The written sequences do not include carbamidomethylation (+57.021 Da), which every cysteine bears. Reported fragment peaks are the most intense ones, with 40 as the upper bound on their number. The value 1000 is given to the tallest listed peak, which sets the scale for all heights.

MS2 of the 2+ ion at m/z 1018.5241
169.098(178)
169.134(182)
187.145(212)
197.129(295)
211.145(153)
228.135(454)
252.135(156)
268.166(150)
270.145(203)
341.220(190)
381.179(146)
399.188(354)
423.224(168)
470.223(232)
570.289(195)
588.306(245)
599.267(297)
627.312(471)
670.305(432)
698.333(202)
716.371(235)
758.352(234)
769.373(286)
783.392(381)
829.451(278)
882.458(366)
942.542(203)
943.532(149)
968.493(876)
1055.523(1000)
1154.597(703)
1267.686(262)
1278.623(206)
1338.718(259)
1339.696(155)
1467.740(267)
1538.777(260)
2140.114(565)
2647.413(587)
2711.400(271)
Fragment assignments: 423.224 y3 +FEK, 570.289 y4 +F, 627.312 y5 +G, 758.352 y6 +M, 968.493 y8 +PL, 1055.523 y9 +S, 1154.597 y10 +V, 1267.686 y11 +L, 1338.718 y12 +A, 1467.740 y13 +E, 1538.777 y14 +A, 197.129 b2 +VP, 268.166 b3 +A, 698.333 b7, 769.373 b8 +A, 882.458 b9 +L, 169.134 a2, 169.098 internal-PA, 211.145 internal-PL, 252.135 internal-PAT-H2O, 270.145 internal-PAT, 399.188 internal-PATE, 470.223 internal-PATEA, 599.267 internal-PATEAE
Sequence: VPATEAEALVSPLMGFFEK (prob. 99%)
Modified residues: none
Theoretical neutral mass: 2035.0336 Da
Cleavages seen: 13 of 18
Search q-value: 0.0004
From protein: Rab GDP dissociation inhibitor (Tb03.48K5.180, Q582R7)
Protein's organism: Trypanosoma brucei
Order taken from the database: V1-P2, T4-E5, P12-L13, F17-K19

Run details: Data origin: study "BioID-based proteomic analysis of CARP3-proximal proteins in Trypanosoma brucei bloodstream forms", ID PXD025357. Organism: Trypanosoma brucei. Protease: trypsin. The instrument was Q Exactive. These are deconvoluted peaks, so an ion of higher charge, the precursor included, can appear at its 1+ m/z.